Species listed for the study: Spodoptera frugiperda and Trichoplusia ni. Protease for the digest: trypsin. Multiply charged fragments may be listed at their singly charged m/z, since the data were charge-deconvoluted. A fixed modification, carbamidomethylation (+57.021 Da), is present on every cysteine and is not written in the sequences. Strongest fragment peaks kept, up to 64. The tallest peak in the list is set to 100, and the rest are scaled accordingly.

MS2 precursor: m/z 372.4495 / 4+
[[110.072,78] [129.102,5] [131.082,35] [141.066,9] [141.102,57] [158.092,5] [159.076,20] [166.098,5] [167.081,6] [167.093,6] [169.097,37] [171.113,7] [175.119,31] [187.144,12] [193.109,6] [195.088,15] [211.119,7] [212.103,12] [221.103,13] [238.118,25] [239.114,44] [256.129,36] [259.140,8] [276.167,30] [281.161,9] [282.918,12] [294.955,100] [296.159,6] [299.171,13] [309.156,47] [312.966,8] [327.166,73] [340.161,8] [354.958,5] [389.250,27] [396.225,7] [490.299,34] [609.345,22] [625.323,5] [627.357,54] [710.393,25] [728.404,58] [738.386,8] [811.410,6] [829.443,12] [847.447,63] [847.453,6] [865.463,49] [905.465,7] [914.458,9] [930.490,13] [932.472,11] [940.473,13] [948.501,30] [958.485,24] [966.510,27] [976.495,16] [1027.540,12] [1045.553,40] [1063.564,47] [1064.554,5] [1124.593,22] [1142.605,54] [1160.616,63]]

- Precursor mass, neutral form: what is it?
  1485.769 Da, where the mass equals 4 times (m/z − 1.00728).

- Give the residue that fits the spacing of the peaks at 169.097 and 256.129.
  Difference 87.032, in line with serine (S) (residue mass 87.032).

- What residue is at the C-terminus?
  It is arginine (R).

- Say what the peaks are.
  imm H (110.072); AS-28 internal (131.082); AS-18 internal (141.066); a_2 (141.102); y_1-17 (158.092); AS internal (159.076); b_2 (169.097); y_1 (175.119); TH-28 internal (211.119); TH-18 internal (221.103); b_3-18 (238.118); TH internal (239.114); b_3 (256.129); y_2-17 (259.140); y_2 (276.167); PPT internal (296.159); a_4 (299.171); b_4-18 (309.156); b_4 (327.166); THT internal (340.161); y_3 (389.250); y_4 (490.299); y_5-18 (609.345); y_5 (627.357); y_6-18 (710.393); y_6 (728.404); y_7-18 (847.453); y_7 (865.463); y_8-18 (948.501); y_8 (966.510); y_9-18 (1045.553); y_9 (1063.564); y_10-18 (1142.605); y_10 (1160.616)

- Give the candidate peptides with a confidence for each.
  1) PASAPPTHTHTLTR (0.99)